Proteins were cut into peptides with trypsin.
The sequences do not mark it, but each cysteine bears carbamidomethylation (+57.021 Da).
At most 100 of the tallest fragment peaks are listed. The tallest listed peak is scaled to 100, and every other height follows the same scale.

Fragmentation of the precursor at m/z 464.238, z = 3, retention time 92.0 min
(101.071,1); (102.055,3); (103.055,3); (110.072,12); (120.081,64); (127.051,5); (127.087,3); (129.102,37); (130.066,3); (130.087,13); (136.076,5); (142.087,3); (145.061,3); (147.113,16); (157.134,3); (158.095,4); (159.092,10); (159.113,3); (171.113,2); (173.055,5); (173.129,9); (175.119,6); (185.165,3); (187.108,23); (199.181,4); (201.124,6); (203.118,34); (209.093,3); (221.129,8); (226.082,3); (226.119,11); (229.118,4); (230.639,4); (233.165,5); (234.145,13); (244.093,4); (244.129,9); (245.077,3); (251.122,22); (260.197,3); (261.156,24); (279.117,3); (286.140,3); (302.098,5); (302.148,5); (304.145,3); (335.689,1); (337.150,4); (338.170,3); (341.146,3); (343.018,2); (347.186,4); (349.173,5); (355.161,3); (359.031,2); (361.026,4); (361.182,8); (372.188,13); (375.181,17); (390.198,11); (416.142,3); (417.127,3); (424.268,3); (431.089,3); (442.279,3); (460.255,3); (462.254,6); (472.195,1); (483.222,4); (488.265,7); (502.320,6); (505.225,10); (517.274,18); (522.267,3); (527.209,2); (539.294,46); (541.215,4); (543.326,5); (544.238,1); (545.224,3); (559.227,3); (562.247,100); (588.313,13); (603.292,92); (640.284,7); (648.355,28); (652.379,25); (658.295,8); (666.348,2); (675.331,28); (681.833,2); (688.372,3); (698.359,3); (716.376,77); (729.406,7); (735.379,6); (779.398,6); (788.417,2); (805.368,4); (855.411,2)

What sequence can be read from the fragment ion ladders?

For the precursor at m/z 464.238 in charge state 3+, the neutral mass is 1389.692 Da.

y series, C-terminal end first, starting from the mass of water plus a proton (19.018):
y1 147.113: +128.095 = K
y2 261.156: +114.043 = N
y3 390.198: +129.042 = E
y4 505.225: +115.027 = D
y5 562.247: +57.022 = G
y6 675.331: +113.084 = L/I
y7 788.417: +113.086 = L/I
From the last y ion to the whole peptide (MH+): 602.28 = a gap of unknown composition

b ladder from the N-terminus, baseline proton = 1.007:
b2 304.145: +303.138 = tentatively M(+15.99) + R, order unknown
b3 375.181: +71.036 = A
b4 488.265: +113.084 = L/I
b5 603.292: +115.027 = D
b6 716.376: +113.084 = L/I

So far the sequence reads <gap 303.138>ALDLLGDENK, with masses in place of the unread parts. I and L are not distinguished.

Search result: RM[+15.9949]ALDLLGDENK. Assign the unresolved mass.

303.138 Da is RM[+15.9949], whose residues add up to 303.137.
Calculated mass 1389.692 Da; observed 1389.692 Da.

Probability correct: 0.99
Fragment annotation:
562.25 → y5
603.29 → b5
716.38 → b6
539.29 → b5-CH4SO
129.10 → y1-H2O
675.33 → y6
652.38 → b6-CH4SO
261.16 → y2
375.18 → b3
147.11 → y1
130.09 → y1-NH3
372.19 → y3-H2O
390.20 → y3
505.23 → y4
244.13 → y2-NH3
488.27 → b4
201.12 → LD-CO internal
302.10 → GDE internal
173.06 → GD internal
302.15 → b5^2+
229.12 → LD internal
347.19 → a3
244.09 → EN internal
416.14 → GDEN internal
545.22 → y5-NH3
226.08 → EN-H2O internal
286.14 → LGD internal
338.17 → y6^2+
698.36 → b6-H2O
145.06 → GD-CO internal
245.08 → DE internal
304.15 → b2
102.06 → E immonium
424.27 → b4-CH4SO
788.42 → y7
171.11 → LG internal
544.24 → y5-H2O